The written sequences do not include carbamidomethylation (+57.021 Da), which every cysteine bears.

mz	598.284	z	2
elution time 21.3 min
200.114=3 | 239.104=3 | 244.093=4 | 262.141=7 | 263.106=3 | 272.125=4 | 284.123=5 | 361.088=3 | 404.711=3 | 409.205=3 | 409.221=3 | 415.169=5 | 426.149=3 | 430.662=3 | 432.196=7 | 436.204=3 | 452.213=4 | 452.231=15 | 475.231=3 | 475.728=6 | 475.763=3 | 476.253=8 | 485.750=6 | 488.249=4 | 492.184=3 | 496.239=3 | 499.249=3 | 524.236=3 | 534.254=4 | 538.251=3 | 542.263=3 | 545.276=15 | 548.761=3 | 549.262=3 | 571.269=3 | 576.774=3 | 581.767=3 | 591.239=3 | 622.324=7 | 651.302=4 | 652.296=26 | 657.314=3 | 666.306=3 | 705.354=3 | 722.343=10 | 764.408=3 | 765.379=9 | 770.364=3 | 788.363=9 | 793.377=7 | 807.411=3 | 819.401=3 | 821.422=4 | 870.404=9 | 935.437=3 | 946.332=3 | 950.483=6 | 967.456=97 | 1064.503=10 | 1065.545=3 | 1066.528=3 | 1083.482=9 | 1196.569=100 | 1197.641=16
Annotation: 452.213 [y4]; 622.324 [y6]; 870.404 [y8]; 967.456 [y9]; 534.254 [y5-NH3]; 475.231 [y9-H2O²⁺]; 475.728 [y9-NH3²⁺]; 409.205 [b4-H2O]
Best candidate: LDPTM(+15.99)AVM(+15.99)TGK (90%)
Chemical formula: C49H86N12O18S2 | Monoisotopic mass: 1194.5624 Da | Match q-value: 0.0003 | Protein: Nonspecific lipid-transfer protein (CCNA_02337, A0A0H3CBU0) | Species: Caulobacter vibrioides | Precursor neutral mass: 1194.553 Da | Order not shown by the fragments: L1-D2, T4-M5, A6-V7, M8-K11

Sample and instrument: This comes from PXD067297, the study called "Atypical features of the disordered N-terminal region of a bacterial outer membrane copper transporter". Taxonomy: Caulobacter vibrioides NA1000. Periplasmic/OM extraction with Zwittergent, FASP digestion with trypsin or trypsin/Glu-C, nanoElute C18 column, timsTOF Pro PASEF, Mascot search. The peptides result from digestion with trypsin. Mass spectrometer used: timsTOF Pro.